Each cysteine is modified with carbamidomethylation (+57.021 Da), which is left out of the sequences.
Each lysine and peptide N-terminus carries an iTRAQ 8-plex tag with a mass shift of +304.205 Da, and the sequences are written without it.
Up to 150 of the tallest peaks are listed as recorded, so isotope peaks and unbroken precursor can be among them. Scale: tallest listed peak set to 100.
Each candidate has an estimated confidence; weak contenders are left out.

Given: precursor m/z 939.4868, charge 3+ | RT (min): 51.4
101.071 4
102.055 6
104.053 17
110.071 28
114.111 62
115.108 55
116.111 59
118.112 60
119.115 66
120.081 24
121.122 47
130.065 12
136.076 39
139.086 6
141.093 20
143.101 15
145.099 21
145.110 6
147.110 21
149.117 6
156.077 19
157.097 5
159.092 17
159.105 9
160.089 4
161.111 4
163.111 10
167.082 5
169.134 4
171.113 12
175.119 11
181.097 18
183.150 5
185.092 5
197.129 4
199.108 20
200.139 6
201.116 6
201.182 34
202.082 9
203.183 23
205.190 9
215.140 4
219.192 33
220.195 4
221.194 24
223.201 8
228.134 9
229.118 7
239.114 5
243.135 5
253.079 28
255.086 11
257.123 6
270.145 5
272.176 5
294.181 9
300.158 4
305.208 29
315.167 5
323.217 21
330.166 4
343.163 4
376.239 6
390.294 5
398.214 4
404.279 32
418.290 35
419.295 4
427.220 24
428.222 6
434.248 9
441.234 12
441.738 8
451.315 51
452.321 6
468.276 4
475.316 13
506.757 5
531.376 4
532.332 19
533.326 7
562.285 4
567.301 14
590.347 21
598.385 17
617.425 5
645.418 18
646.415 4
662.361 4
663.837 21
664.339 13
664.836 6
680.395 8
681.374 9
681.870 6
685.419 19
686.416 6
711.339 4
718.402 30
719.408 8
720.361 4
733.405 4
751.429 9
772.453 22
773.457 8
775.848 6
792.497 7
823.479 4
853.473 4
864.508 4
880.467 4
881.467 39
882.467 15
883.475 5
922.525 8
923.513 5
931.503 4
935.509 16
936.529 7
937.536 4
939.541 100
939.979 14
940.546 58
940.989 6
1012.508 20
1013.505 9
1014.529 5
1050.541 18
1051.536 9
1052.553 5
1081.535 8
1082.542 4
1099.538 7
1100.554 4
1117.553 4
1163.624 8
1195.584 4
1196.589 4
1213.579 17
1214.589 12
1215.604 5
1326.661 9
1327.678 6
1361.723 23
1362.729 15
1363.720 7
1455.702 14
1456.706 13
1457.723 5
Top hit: VADQYMSNLEPTIDYSSFK
Confidence: 0.99
Modifications: only the fixed ones
Molecular formula: C112[13C]14H194N28[15N]2O40S
Theoretical neutral mass: 2815.4200 Da
Precursor mass error: +6.6 ppm
Measured neutral mass: 2815.439 Da
Specificity: one end was not made by the enzyme
Order not fixed by the main ion series: P11-T12
Peak labels:
119.115 reporter ion
114.111 reporter ion
118.112 reporter ion
116.111 reporter ion
115.108 reporter ion
451.315 y1
121.122 reporter ion
881.467 b5
136.076 imm Y
404.279 b1
718.402 b4
427.220 PTID internal
1361.723 y9
772.453 y4
590.347 b3
1012.508 b6
685.419 y3
1050.541 y6
104.053 imm M
1213.579 b8
598.385 y2
935.509 y5
1362.729 y9 iso1
882.467 b5 iso1
1455.702 b10
1456.706 b10 iso1
475.316 b2
441.234 LEPT internal
1214.589 b8 iso1
1326.661 b9
1051.536 y6 iso1
1013.505 b6 iso1
681.374 y9^2
719.408 b4 iso1
773.457 y4 iso1
1081.535 b7-H2O
1163.624 y7
1099.538 b7
102.055 imm E
681.870 y9^2 iso1
428.222 PTID internal iso1
452.321 y1 iso1
686.416 y3 iso1
315.167 SNL internal
883.475 b5 iso2
1082.542 b7-H2O iso1
853.473 a5
1196.589 b8-H2O iso1
330.166 TID internal
101.071 imm Q
1195.584 b8-H2O

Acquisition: Sampled organism(s): Penaeus vannamei. Sample conditions: material: hepatopancreas; treatment: white spot syndrome virus infection; time: 12 h post infection. Proteolysis: trypsin. Measured on Q Exactive HF.